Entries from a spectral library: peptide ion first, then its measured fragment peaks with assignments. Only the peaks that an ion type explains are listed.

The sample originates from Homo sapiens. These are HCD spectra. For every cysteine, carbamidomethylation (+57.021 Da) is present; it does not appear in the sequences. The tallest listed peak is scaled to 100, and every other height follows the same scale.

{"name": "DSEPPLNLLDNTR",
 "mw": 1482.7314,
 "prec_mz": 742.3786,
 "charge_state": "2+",
 "mz_array": [175.07, 175.12, 185.06, 203.07, 227.10, 308.20, 314.10, 325.19, 390.21, 505.24, 528.30, 568.31, 576.83, 618.32, 731.41, 845.45, 958.54, 1055.59, 1135.62, 1152.64],
 "intensity_array": [2, 3, 3, 2, 3, 1, 5, 2, 5, 5, 6, 2, 100, 6, 6, 8, 4, 15, 1, 15],
 "label": ["a2", "y1", "b2-H2O", "b2", "internal EP", "internal PPL", "b3-H2O", "internal PLN", "y3", "y4", "y9++", "y10-NH3++", "y10++", "y5", "y6", "y7", "y8", "y9", "y10-NH3", "y10"]}
Est. probability: 99%

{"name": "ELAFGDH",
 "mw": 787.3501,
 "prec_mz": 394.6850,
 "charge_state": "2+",
 "mz_array": [110.07, 120.08, 156.08, 157.13, 185.13, 191.12, 215.14, 219.11, 225.12, 238.10, 243.13, 253.09, 271.10, 273.62, 296.16, 310.12, 328.13, 457.19, 475.20, 528.22, 546.23],
 "intensity_array": [39, 100, 99, 2, 2, 25, 71, 10, 17, 8, 10, 9, 22, 4, 7, 13, 91, 3, 71, 4, 67],
 "label": ["imm(H)", "imm(F)", "y1", "internal LA-CO", "internal LA", "internal AF-CO", "a2", "internal AF", "b2-H2O", "y4++", "b2", "y2-H2O", "y2", "y5++", "b3-H2O", "y3-H2O", "y3", "y4-H2O", "y4", "y5-H2O", "y5"]}
Est. probability: 98%

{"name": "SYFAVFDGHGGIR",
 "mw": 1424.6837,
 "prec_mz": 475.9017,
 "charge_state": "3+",
 "mz_array": [120.08, 136.08, 158.09, 175.12, 223.11, 228.13, 233.09, 251.10, 271.18, 288.20, 298.67, 318.18, 345.22, 356.18, 362.17, 402.25, 429.71, 479.25, 588.30, 596.33, 711.35, 858.42, 957.49, 1028.53],
 "intensity_array": [69, 38, 9, 40, 100, 7, 41, 17, 4, 9, 9, 8, 10, 18, 9, 26, 13, 7, 4, 40, 41, 53, 13, 7],
 "label": ["imm(F)", "imm(Y)", "y1-NH3", "y1", "a2", "internal GGI", "b2-H2O", "b2", "y2-NH3", "y2", "y6++", "internal FAV", "y3", "y7++", "internal VFD", "y4", "y8++", "y9++", "y11++", "y6", "y7", "y8", "y9", "y10"]}
Est. probability: 99%

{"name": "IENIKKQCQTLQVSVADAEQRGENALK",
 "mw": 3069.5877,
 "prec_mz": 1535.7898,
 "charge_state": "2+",
 "mz_array": [147.11, 260.20, 331.23, 445.28, 631.34, 857.94, 914.48, 915.50, 965.01, 1044.55, 1115.58, 1164.57, 1230.61, 1284.62, 1301.65, 1400.71, 1487.75, 1586.82, 1714.88],
 "intensity_array": [2, 2, 1, 2, 1, 2, 1, 2, 2, 1, 9, 100, 3, 1, 6, 2, 8, 3, 2],
 "label": ["y1", "y2", "y3", "y4", "y6", "y16++", "y17++", "y8", "y18++", "y9", "y10", "y21-NH3++", "y11", "y12-NH3", "y12", "y13", "y14", "y15", "y16"]}
Est. probability: 90%

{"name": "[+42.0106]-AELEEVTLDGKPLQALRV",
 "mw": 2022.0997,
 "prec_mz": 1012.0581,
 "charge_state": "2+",
 "mz_array": [186.12, 201.12, 215.14, 225.12, 229.12, 241.08, 243.10, 243.13, 259.09, 274.19, 301.15, 312.16, 328.19, 330.17, 339.20, 340.15, 354.17, 356.18, 358.16, 372.18, 410.24, 443.25, 458.31, 459.21, 471.24, 485.22, 501.22, 586.37, 614.27, 655.89, 705.43, 713.34, 769.95, 770.45, 796.38, 796.50, 814.39, 924.61, 964.60, 981.62, 1096.65, 1209.73, 1310.78, 1409.85, 1538.89, 1649.94, 1667.93],
 "intensity_array": [5, 14, 23, 5, 7, 3, 77, 56, 25, 8, 6, 7, 26, 9, 5, 8, 13, 100, 19, 33, 5, 9, 15, 5, 44, 87, 10, 10, 47, 7, 8, 8, 5, 8, 7, 92, 8, 8, 6, 80, 57, 35, 78, 30, 24, 5, 19],
 "label": ["internal GK", "internal VT", "internal TL", "internal EL-H2O", "internal EV", "internal EE-H2O", "b2", "internal EL", "internal EE", "y2", "internal DGK", "internal EVT-H2O", "a3", "internal EVT", "internal PLQ", "internal EEV-H2O", "internal ELE-H2O", "b3", "internal EEV", "internal ELE", "internal PLQA", "internal EVTL", "y4", "internal EEVT", "internal LEEV", "b4", "internal ELEE", "y5", "b5", "y12++", "y13++", "b6", "y14++", "y14++ iso1", "b7-H2O", "y7", "b7", "y8", "y9-NH3", "y9", "y10", "y11", "y12", "y13", "y14", "y15-H2O", "y15"]}
Est. probability: 99%

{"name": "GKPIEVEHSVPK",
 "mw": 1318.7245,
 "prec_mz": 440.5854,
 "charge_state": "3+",
 "mz_array": [110.07, 129.10, 130.09, 147.11, 169.10, 186.13, 226.16, 244.17, 340.19, 343.24, 378.88, 430.27, 434.91, 437.23, 453.21, 453.74, 462.75, 519.29, 558.81, 567.33, 567.82, 678.36, 696.37, 705.37, 795.44, 873.45, 906.47, 924.48],
 "intensity_array": [3, 100, 1, 6, 8, 24, 8, 36, 10, 2, 12, 5, 1, 1, 1, 2, 4, 5, 1, 6, 39, 1, 7, 3, 10, 10, 5, 24],
 "label": ["imm(H)", "y1-H2O", "y1-NH3", "y1", "b2-NH3", "b2", "y2-H2O", "y2", "internal PIE", "y3", "y10+++", "y4", "precursor-NH3+++", "b8-NH3++", "internal VEHS", "y8-H2O++", "y8++", "y9++", "y10-H2O++", "y5", "y10++", "y6-H2O", "y6", "internal PIEVEH", "y7", "b8-NH3", "y8-H2O", "y8"]}
Est. probability: 99%